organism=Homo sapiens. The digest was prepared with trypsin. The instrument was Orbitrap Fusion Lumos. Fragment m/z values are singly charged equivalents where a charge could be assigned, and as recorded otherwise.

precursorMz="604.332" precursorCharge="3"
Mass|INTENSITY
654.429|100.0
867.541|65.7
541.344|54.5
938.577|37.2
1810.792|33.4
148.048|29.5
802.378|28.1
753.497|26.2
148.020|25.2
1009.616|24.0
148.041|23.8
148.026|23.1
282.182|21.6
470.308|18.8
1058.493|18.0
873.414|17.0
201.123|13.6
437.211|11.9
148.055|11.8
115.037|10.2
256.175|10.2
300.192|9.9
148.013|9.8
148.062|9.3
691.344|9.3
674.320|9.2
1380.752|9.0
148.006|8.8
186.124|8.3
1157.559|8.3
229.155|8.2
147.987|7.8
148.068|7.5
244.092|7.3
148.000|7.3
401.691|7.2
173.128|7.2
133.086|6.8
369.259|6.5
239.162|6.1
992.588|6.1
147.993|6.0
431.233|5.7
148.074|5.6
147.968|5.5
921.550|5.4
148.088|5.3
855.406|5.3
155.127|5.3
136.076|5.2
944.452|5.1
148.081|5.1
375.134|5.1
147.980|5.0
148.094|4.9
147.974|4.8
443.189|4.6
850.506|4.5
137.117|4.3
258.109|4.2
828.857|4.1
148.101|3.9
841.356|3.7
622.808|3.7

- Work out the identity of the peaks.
  137.12 [y1-H2O], 155.13 [y1], 173.13 [a2], 201.12 [b2], 244.09 [internal GGE], 256.18 [y2], 258.11 [internal EQ], 282.18 [b3-H2O], 300.19 [b3], 369.26 [y3], 375.13 [internal MGGE], 431.23 [b4], 470.31 [y4], 541.34 [y5], 654.43 [y6], 674.32 [b7], 753.50 [y7], 802.38 [b8], 850.51 [y8-NH3], 855.41 [b9-H2O], 867.54 [y8], 873.41 [b9], 921.55 [y9-NH3], 938.58 [y9], 944.45 [b10], 992.59 [y10-NH3], 1009.62 [y10], 1058.49 [b11], 1157.56 [b12], 1380.75 [y14]

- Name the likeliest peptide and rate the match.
  ISVMGGEQAANVLATITK[+8.0142]
Assignment confidence: confident

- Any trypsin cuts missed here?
  Zero.

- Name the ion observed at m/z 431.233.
  What appears at m/z 431.233 is b4, namely the first 4 residues (ISVM), charge 1+.

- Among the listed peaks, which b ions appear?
  b2, b3, b4, b7, b8, b9, b10, b11 and b12.

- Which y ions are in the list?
  y1, y2, y3, y4, y5, y6, y7, y8, y9, y10 and y14.